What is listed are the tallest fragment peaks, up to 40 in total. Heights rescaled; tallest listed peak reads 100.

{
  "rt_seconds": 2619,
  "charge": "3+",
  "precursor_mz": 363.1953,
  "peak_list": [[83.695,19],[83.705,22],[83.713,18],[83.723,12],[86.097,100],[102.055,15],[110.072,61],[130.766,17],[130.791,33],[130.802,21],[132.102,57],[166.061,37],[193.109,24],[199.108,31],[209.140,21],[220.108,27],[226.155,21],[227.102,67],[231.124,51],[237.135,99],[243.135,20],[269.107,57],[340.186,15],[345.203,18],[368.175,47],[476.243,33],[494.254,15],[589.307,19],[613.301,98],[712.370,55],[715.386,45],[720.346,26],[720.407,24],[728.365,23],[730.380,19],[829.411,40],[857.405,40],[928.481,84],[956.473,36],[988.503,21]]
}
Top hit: VHMPKHPEL (0.99)
Intensity explained: 48%; Bond coverage: 5 of 8; Order taken from the database: P4-H6, P7-E8
Fragment ions: 132.102: y1; 720.407: y6; 988.503: y8; 237.135: b2; 368.175: b3; 730.380: b6; 956.473: b8; 243.135: y2-H2O; 340.186: y3-H2O; 712.370: b6-H2O; 209.140: a2; 928.481: a8; 494.254: int(HMPK); 589.307: int(PKHPE); 86.097: immonium L/I; 102.055: immonium E; 110.072: immonium H

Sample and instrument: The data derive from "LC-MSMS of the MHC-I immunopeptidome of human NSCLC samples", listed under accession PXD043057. The sample was prepared from Homo sapiens. Sample conditions: material: lung tumor tissue; clinical group: non-small cell lung carcinoma; extract: MHC class I immunoprecipitation (W6/32), eluted peptides. Undigested sample; no protease applied. Instrument: orbitrap.